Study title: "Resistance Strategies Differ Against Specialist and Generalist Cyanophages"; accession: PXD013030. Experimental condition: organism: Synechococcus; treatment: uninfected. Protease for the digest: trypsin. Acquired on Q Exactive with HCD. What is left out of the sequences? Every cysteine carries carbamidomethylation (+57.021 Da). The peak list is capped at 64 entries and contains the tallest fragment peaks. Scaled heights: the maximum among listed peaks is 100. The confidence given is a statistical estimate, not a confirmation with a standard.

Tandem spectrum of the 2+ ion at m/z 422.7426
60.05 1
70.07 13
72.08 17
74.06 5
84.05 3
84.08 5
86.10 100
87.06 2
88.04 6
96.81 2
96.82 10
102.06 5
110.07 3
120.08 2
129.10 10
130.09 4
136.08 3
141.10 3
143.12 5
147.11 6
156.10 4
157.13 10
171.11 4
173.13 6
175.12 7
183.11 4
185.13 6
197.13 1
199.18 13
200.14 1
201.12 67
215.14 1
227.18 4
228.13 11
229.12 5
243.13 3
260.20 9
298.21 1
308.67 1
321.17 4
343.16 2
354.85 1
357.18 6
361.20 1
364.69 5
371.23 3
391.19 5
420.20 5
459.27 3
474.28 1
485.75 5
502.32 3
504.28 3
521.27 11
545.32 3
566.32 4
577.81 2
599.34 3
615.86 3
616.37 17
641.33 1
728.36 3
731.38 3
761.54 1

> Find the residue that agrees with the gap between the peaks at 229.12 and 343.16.
They sit 114.04 apart, and that matches asparagine (N) (residue mass 114.04).

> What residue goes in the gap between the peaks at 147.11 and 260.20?
The spacing of 113.09 matches leucine or isoleucine (L/I), whose residue mass is 113.08.

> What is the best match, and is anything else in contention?
DINLEIK
Confidence: fairly confident, 90%

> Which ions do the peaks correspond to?
84.05 = immonium E-H2O | 84.08 = immonium K-NH3 | 86.10 = immonium L/I | 87.06 = immonium N | 88.04 = a1+ | 102.06 = immonium E | 129.10 = y1-H2O+ | 130.09 = y1-NH3+ | 147.11 = y1+ | 200.14 = internal IN-CO | 201.12 = a2+ | 215.14 = internal LE-CO | 228.13 = internal IN | 229.12 = b2+ | 243.13 = internal LE | 260.20 = y2+ | 343.16 = b3+ | 357.18 = internal NLE | 371.23 = y3-H2O+ | 502.32 = y4+ | 599.34 = y5-NH3+ | 616.37 = y5+
Likely interfering peptide: LLALESHLSER/3 at m/z 423.24, with 175.12 = y1+ | 227.18 = b2+ | 298.21 = b3+ | 391.19 = y3+ | 504.28 = y4+ | 641.33 = y5+ | 728.36 = y6+